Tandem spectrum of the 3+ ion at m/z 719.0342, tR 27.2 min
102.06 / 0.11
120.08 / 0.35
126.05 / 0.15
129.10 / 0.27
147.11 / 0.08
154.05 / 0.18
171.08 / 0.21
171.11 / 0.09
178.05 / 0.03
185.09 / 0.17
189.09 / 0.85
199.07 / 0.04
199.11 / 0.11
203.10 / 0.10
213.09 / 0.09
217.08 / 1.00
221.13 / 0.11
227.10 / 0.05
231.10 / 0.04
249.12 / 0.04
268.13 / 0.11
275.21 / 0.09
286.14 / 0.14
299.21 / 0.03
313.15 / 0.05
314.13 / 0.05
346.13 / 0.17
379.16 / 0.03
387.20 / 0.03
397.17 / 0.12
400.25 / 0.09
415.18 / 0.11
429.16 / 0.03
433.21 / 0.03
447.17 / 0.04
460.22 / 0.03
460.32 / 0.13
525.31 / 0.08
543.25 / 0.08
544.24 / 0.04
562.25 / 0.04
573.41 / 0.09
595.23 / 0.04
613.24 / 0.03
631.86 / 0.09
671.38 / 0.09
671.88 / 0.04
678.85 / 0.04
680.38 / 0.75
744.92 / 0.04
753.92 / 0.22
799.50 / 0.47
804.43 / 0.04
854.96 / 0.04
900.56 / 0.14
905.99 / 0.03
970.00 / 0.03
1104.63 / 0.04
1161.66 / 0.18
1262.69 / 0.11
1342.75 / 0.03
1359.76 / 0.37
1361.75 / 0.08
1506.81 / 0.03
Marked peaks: 102.06 = imm E | 120.08 = imm F | 129.10 = y1-H2O | 147.11 = y1 | 171.11 = internal-IG | 185.09 = internal-TT-H2O | 189.09 = a2 | 199.07 = b2-H2O | 199.11 = internal-PT | 203.10 = internal-TT | 213.09 = internal-ET-H2O | 217.08 = b2 | 221.13 = internal-TF-CO | 227.10 = internal-PE | 231.10 = internal-ET | 249.12 = internal-TF | 275.21 = y2 | 299.21 = internal-IGK | 313.15 = internal-PTGG | 346.13 = b3 | 400.25 = y7(2+) | 429.16 = b4-H2O | 447.17 = b4 | 460.22 = internal-PTGGF | 460.32 = y4 | 525.31 = internal-PEIGK | 573.41 = y5 | 631.86 = y12(2+) | 671.38 = y13-H2O(2+) | 671.88 = y13-NH3(2+) | 680.38 = y13(2+) | 744.92 = y14-H2O(2+) | 753.92 = y14(2+) | 799.50 = y7 | 804.43 = y15(2+) | 854.96 = y16(2+) | 900.56 = y8 | 970.00 = y18(2+) | 1104.63 = y10 | 1161.66 = y11 | 1262.69 = y12 | 1342.75 = y13-NH3 | 1359.76 = y13 | 1506.81 = y14
Ranking:
1) SEETTTFPTGGFTPEIGKKK (prob. 0.99)
Mods: none; Chemical formula: C96H151N23O33; Calculated monoisotopic mass: 2154.0845 Da; Mass error: -1.7 ppm; Organism: Homo sapiens; Observed mass: 2154.081 Da; Residues whose order the peaks leave open: S1-E2, G11-F12, P14-E15, G17-K18

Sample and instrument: Sample origin: Homo sapiens. Sample conditions: material: ejaculated spermatozoa. Which fragmentation method? HCD.